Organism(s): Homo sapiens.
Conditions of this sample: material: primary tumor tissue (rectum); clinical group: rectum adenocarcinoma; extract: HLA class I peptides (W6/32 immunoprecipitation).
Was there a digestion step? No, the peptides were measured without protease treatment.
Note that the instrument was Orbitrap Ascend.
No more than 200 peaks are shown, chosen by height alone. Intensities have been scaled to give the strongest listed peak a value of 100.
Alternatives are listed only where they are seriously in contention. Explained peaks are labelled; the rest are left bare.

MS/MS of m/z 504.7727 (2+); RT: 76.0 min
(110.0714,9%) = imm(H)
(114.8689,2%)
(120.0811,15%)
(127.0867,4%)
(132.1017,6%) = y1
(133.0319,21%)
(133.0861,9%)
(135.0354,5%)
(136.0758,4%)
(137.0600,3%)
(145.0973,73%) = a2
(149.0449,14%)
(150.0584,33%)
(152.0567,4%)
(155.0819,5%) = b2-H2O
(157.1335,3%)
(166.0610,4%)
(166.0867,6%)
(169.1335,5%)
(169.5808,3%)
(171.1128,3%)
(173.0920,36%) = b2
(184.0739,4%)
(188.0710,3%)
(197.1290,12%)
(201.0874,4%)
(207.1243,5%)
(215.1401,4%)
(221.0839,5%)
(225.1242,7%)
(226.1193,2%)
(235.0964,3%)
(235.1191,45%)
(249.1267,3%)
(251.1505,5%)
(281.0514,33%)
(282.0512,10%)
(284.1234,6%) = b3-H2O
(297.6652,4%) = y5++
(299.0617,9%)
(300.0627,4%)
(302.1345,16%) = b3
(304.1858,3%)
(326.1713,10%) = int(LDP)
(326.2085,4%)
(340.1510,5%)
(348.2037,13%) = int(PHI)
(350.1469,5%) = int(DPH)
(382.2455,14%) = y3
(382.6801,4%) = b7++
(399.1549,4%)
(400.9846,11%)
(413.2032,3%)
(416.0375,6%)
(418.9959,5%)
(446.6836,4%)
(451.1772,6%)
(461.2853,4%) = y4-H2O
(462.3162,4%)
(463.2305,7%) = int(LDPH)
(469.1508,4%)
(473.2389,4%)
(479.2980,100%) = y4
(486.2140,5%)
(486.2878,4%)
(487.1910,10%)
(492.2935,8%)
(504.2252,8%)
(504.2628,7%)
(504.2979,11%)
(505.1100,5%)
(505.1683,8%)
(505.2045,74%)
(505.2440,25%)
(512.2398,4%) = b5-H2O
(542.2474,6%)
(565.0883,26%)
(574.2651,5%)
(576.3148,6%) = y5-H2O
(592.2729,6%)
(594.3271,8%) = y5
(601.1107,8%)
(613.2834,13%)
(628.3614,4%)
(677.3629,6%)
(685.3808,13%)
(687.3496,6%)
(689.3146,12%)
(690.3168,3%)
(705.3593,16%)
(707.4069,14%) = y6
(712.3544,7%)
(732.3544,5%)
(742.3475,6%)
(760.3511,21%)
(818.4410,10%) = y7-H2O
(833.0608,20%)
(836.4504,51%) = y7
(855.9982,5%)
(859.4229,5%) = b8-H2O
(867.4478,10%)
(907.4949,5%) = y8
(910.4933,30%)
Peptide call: TAELDPHIL (very strong)
Monoisotopic mass: 1007.5288 Da | Precursor mass error: +2.1 ppm | Matched intensity: 35% | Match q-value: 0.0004 | Source protein: Nuclear cap-binding protein subunit 1 (NCBP1, Q09161) | Residues: 771-779 | Taxon: Homo sapiens | Precursor neutral mass: 1007.531 Da | Order taken from the database: none